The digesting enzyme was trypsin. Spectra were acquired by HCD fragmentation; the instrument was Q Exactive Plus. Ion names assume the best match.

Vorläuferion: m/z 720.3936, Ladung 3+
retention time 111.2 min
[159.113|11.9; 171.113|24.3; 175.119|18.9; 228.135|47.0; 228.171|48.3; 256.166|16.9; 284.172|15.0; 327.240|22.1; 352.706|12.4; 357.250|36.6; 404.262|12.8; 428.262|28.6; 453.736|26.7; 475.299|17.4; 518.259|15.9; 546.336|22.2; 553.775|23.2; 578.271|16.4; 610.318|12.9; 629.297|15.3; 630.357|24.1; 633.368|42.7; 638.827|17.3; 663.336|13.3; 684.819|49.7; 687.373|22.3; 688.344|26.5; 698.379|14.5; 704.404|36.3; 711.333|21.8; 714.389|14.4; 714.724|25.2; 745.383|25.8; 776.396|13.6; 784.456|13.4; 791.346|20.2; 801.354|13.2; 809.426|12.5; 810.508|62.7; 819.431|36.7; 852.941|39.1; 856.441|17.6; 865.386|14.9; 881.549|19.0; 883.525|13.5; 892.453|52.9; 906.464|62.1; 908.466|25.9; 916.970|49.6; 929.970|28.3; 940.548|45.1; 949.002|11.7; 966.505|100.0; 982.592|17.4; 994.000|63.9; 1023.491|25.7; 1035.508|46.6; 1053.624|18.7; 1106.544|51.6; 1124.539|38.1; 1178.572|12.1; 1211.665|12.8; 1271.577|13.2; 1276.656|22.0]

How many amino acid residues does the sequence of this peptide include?
Its length is 21 residues.

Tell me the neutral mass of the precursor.
Using (m/z − 1.00728) × 3, the mass is 2158.159 Da.

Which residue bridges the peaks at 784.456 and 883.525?
The step is 99.069; valine (V) has residue mass 99.068 and matches it.

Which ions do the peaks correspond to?
966.505	y_19²⁺
906.464	y_9
1106.544	y_11
916.970	y_18²⁺
228.171	b_2
1035.508	y_10
940.548	b_9
633.368	y_6
852.941	y_17²⁺
819.431	y_8
704.404	y_7
453.736	y_9²⁺
908.466	y_18-NH3²⁺
714.724	parent-NH3³⁺
171.113	internal-GI
553.775	y_11²⁺
687.373	y_7-NH3
546.336	y_5
327.240	b_3
1276.656	y_13
1053.624	b_10
475.299	y_4
638.827	y_13²⁺
518.259	y_10²⁺
714.389	parent-H2O³⁺
883.525	b_8
784.456	b_7
610.318	y_12²⁺
404.262	y_3
809.426	y_16²⁺
352.706	y_7²⁺

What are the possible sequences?
  VKVQSLEVGIAESDASAATRK 99%
Probable co-eluting peptide: LNNDTAPATALPLK (2+), giving b_2 228.135, y_3 357.250, y_8 810.508, y_9 881.549, y_10 982.592, y_12 1211.665